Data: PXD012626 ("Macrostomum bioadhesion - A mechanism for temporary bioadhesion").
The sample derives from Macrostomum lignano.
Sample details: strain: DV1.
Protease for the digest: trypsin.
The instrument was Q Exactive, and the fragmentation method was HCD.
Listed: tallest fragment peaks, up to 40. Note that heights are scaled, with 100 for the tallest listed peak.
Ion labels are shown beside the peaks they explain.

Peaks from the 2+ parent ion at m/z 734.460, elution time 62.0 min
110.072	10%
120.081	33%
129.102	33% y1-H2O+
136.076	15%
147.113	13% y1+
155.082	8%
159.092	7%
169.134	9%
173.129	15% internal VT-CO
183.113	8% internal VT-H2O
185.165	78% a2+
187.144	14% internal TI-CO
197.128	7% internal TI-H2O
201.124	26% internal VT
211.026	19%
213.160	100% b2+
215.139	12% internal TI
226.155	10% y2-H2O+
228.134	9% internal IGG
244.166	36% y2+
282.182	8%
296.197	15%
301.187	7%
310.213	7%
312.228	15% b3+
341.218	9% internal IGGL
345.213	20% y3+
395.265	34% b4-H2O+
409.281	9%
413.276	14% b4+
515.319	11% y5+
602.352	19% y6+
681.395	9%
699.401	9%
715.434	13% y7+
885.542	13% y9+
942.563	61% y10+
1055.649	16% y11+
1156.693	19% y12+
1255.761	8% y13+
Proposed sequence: LVVTIGGLISGLTPK [0.99]
Chemical formula: C68H122N16O19
Intensity explained: 79%
Backbone bonds with an ion: 11 of 14
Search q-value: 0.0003